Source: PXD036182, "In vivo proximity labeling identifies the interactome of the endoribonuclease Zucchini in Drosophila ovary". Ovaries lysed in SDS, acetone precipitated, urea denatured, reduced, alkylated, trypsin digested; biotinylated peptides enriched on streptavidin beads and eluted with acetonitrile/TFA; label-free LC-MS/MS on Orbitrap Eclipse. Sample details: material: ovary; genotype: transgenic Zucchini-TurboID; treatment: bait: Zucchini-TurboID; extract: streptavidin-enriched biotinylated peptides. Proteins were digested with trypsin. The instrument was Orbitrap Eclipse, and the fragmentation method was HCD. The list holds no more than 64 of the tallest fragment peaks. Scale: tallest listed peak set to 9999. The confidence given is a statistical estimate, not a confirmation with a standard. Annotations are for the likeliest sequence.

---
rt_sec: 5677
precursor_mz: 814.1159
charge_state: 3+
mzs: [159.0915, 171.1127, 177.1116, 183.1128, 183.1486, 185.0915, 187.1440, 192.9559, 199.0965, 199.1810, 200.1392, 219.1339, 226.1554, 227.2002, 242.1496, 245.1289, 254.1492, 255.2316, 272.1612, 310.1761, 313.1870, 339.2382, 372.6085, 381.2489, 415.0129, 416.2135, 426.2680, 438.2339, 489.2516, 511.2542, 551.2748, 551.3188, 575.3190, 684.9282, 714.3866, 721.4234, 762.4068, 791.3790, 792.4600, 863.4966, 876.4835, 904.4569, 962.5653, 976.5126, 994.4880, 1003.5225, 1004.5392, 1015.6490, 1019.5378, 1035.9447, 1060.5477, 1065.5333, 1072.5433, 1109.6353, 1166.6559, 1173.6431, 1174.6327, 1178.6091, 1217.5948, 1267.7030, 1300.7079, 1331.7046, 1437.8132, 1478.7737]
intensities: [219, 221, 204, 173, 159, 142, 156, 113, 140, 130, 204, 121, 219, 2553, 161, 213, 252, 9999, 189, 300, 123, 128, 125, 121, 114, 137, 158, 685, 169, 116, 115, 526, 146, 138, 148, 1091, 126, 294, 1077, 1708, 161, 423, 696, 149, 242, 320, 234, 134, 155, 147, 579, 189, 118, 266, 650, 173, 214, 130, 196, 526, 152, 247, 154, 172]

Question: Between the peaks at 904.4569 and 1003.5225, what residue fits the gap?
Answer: A gap of 99.0656 fits valine (V), residue mass 99.0684.

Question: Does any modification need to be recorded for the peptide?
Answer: No, none.

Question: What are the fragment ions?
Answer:
- 310.1761: y_2 +YK
- 438.2339: y_4 +GA
- 551.3188: y_5 +I
- 721.4234: y_7 +GL
- 792.4600: y_8 +A
- 863.4966: y_9 +A
- 962.5653: y_10 +V
- 1109.6353: y_11 +F
- 1166.6559: y_12 +G
- 1267.7030: y_13 +T
- 1437.8132: y_15 +GI
- 200.1392: b_2 +AK
- 416.2135: b_4 +ES
- 791.3790: b_7 +PFM
- 904.4569: b_8 +L
- 1003.5225: b_9 +V
- 1060.5477: b_10 +G
- 1173.6431: b_11 +I
- 1331.7046: b_13 +TG
- 1478.7737: b_14 +F
- 575.3190: y_12-NH3^2+
- 183.1128: b_2-NH3
- 242.1496: internal VAA
- 254.1492: internal GIT-H2O
- 272.1612: internal GIT
- 313.1870: internal AAGL
- 489.2516: internal PFML

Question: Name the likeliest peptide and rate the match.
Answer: AKESPFMLVGITGFVAAGLIGAYK (99%)

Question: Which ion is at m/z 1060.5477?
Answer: m/z 1060.5477 is b_10: the first 10 residues (AKESPFMLVG), charge 1+.

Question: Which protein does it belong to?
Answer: FI02890p (CG17734-RB, B5RIK2), residues 57 to 80; it is shared, with other genes numbering 2.

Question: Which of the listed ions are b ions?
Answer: b2, b4, b7, b8, b9, b10, b11, b13 and b14.

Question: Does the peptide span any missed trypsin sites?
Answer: 1, located after K2.